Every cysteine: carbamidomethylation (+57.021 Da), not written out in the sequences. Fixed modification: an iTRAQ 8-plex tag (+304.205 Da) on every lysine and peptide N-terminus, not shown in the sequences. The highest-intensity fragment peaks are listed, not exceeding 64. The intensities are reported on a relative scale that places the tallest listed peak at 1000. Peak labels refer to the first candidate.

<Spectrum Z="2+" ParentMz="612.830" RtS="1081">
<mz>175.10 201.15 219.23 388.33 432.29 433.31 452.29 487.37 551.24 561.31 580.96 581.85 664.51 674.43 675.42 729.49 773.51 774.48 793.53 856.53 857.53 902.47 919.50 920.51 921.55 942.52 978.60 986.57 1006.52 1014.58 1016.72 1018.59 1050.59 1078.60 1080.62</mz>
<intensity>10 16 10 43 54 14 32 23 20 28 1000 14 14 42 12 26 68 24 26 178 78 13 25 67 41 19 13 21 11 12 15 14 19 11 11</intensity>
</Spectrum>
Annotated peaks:
- y3 +QER, 432.29
- y4 +E, 561.31
- y5 +L, 674.43
- y6 +V, 773.51
- b1 +M(ox), 452.29
- b4 +VLE, 793.53
- b5 +Q, 921.55
- b6 +E, 1050.59
- y3 M+1, 433.31
- y5 M+1, 675.42
- y6 M+1, 774.48
Sequence: M(ox)VLEQER
Chance of being right: 0.90
Mods: oxidation on M1; Elemental formula: C44[13C]7H89N14[15N]O17S; Monoisotopic mass: 1223.6487 Da; Backbone bonds with an ion: 6 of 6; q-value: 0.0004; Protein: Kinesin-1 heavy chain (Kif5b, Q2PQA9); Position in protein: 740-746

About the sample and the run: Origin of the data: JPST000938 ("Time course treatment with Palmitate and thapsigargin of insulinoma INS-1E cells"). Sample source (organism): Rattus rattus. Conditions of this sample: material: INS-1E insulinoma cells; strain: INS-1E. The digestion used trypsin. MS/MS on LTQ Orbitrap Velos, fragmentation by CID. Fragments were measured at unit resolution, so match them within 0.5 m/z.